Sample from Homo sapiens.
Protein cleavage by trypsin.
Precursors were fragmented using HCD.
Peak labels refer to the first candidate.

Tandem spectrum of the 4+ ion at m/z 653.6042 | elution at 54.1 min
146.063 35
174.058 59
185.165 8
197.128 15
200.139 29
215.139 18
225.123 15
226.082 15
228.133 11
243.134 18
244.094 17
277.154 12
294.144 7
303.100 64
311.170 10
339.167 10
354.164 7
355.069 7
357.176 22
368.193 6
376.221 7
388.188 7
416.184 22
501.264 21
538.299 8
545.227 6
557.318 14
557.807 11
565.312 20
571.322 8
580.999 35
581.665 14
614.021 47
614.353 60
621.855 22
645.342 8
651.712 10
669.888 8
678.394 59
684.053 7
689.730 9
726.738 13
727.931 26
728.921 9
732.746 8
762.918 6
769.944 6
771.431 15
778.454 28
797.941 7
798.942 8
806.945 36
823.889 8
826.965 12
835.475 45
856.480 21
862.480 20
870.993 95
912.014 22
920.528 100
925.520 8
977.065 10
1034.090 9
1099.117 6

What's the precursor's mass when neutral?
The value is 2610.388 Da, the product of (m/z − 1.00728) and 4.

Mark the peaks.
- y7, 645.342
- y10^2, 501.264
- y11^2, 565.312
- y12^2, 621.855
- y13^2, 678.394
- y14^2, 727.931
- y15^2, 778.454
- y16^2, 835.475
- y16^3, 557.318
- y17^2, 870.993
- y17^3, 580.999
- y18^2, 920.528
- y18^3, 614.021
- y19^2, 977.065
- y19^3, 651.712
- y20^2, 1034.090
- y20^3, 689.730
- y21^3, 732.746
- b1, 174.058
- b2, 303.100
- b3, 416.184
- b4, 545.227
- y13-NH3^2, 669.888
- y15-NH3^2, 769.944
- y16-NH3^2, 826.965
- y17-NH3^2, 862.480
- y18-NH3^2, 912.014
- a1, 146.063
- a3, 388.188
- int. KA, 200.139
- int. EL-CO, 215.139
- int. EL-H2O, 225.123
- int. EN-H2O, 226.082
- int. NI, 228.133
- int. EL, 243.134
- int. EN, 244.094
- int. LEN-H2O, 339.167
- int. LEN, 357.176
- y18^3 isotope, 614.353

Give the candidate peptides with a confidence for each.
[+42.0106]-MELENIVANTVLLKAREGGGGNRK
Estimated probability: 0.99
Close rivals: -

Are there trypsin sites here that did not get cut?
Cleavage was missed after K14, R16 and R23, for a total of 3.

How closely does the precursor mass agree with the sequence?
Calc. m/z 653.6051, error -1.3 ppm.